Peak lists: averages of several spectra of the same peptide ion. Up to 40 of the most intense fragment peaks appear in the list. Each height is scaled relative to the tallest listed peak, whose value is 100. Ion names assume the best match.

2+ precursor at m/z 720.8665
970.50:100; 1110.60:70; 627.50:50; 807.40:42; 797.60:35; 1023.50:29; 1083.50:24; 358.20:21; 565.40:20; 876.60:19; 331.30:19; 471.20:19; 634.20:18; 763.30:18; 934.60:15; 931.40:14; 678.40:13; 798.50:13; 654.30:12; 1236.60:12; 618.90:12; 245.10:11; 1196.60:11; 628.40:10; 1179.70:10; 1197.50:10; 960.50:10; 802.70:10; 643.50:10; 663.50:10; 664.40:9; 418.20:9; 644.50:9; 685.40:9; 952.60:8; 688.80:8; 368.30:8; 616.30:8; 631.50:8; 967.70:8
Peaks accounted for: y3 +SPK at 331.30 | y4 +S at 418.20 | y5 +F at 565.40 | y6 +L at 678.40 | y7 +E at 807.40 | y8 +Y at 970.50 | y9 +L at 1083.50 | y10 +L at 1196.60 | y11++ +E at 663.50 | b2 +DE at 245.10 | b3 +L at 358.20 | b4 +L at 471.20 | b5 +Y at 634.20 | b6 +E at 763.30 | b7 +L at 876.60 | b8 +F at 1023.50 | b9 +S at 1110.60 | b5-H2O at 616.30 | b10-H2O or y10-NH3 at 1179.70
Assignment: DELLYELFSSPK
Estimated probability: 0.99
Other contenders: none found
Mods: none; Molecular formula: C67H101N13O22; Matched intensity: 63%

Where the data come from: Source species: Schizosaccharomyces pombe. Fragment ions were generated by CID. Expect fragment mass errors of up to 0.5 m/z.